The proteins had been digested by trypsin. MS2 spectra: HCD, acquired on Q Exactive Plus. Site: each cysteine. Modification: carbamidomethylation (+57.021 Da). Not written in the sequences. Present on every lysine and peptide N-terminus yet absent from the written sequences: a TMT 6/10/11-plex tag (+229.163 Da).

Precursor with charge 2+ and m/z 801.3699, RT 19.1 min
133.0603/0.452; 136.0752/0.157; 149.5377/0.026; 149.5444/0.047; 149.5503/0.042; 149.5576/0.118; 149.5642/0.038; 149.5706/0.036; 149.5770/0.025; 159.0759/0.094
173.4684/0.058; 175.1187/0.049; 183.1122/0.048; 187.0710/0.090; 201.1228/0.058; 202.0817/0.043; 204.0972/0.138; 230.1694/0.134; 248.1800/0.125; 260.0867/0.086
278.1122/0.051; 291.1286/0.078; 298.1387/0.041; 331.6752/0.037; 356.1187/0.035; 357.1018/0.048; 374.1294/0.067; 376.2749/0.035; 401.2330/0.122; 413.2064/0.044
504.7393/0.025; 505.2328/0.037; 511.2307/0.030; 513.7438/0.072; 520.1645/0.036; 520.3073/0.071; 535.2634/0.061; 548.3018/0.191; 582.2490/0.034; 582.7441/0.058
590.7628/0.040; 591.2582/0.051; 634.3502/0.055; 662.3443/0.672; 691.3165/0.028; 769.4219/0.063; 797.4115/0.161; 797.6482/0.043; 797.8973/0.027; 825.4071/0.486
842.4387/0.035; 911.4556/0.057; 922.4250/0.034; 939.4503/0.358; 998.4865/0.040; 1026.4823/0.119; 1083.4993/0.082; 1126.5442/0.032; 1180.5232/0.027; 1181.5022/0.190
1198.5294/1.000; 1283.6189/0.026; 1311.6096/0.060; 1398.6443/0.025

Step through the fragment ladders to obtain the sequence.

Precursor m/z 801.3699 at 2+ works out to 1600.725 Da neutral mass.

y series, C-terminal residue first, counted from water plus a proton (19.018):
y1 133.0603: +114.0425 = N
y2 204.0972: +71.0369 = A
y3 291.1286: +87.0314 = S
What is left from the last y ion to MH+: 1310.60 = residues not identified by this step

b ladder from the N-terminus, baseline proton = 1.007:
b2 401.2330: +400.2257 = possibly G + N, after taking off the terminal +229.16
b3 548.3018: +147.0688 = F
b4 662.3443: +114.0425 = N
b5 825.4071: +163.0628 = Y
b6 939.4503: +114.0432 = N
b7 1026.4823: +87.0320 = S
b8 1083.4993: +57.0170 = G
b9 1198.5294: +115.0301 = D
b10 1311.6096: +113.0802 = L/I
b11 1398.6443: +87.0347 = S
Final b -> MH+ less water: 185.08 = possibly A + N, or G + Q

These singly charged ions give only part of the sequence: {400.2257}FNYNSGDLSAN. I and L are not distinguished.

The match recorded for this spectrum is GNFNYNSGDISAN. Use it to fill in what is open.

400.2257: [TMT6plex]-GN, 400.227 by calculation
Peptide mass: 1600.732 Da (calculated).

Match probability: 99%
Ions assigned:
- 133.0603: y1
- 136.0752: immonium Y
- 159.0759: int SA
- 183.1122: int IS-18
- 187.0710: y2-17
- 201.1228: int IS
- 202.0817: int NS
- 204.0972: y2
- 230.1694: tag ion
- 260.0867: int SGD
- 278.1122: int NY
- 291.1286: y3
- 374.1294: int NSGD
- 401.2330: b2
- 520.3073: a3
- 548.3018: b3
- 634.3502: a4
- 662.3443: b4
- 797.4115: a5
- 825.4071: b5
- 911.4556: a6
- 922.4250: b6-17
- 939.4503: b6
- 998.4865: a7
- 1026.4823: b7
- 1083.4993: b8
- 1180.5232: b9-18
- 1181.5022: b9-17
- 1198.5294: b9
- 1283.6189: a10
- 1311.6096: b10
- 1398.6443: b11